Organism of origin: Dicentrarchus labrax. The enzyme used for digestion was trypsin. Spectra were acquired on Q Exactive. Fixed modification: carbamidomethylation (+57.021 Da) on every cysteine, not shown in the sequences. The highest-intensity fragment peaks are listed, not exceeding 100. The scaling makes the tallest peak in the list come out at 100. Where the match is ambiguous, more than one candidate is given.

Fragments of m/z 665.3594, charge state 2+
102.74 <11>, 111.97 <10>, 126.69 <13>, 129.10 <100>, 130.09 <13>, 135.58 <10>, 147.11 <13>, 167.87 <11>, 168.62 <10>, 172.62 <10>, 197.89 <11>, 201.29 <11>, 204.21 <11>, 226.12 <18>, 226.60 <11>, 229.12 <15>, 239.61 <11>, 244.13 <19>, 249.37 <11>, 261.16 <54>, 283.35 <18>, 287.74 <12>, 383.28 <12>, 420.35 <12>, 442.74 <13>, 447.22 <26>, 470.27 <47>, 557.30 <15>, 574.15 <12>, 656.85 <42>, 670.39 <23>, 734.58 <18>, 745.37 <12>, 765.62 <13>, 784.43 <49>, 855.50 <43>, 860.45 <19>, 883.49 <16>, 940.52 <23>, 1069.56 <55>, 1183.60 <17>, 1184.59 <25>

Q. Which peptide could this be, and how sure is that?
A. {"RVVDSLNVGENK": 0.99}

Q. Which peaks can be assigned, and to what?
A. y1-H2O at 129.10, y1-NH3 at 130.09, y1 at 147.11, y2-NH3 at 244.13, y2 at 261.16, y4 at 447.22, b4 at 470.27, b5 at 557.30, precursor-NH3 2+ at 656.85, b6 at 670.39, b7 at 784.43, a8 at 855.50, y8 at 860.45, b8 at 883.49, b9 at 940.52, b10 at 1069.56, b11 at 1183.60

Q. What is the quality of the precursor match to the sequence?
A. A theoretical m/z of 665.3597 puts the error at -0.4 ppm.

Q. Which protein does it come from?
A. Collagen type VI alpha 3 chain (A0A8C4H2E7), residues 861 to 872 (other genes whose proteins hold it: 2).

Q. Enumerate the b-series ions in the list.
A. b4, b5, b6, b7, b8, b9, b10 and b11.

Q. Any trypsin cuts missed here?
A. missed=1; after R1.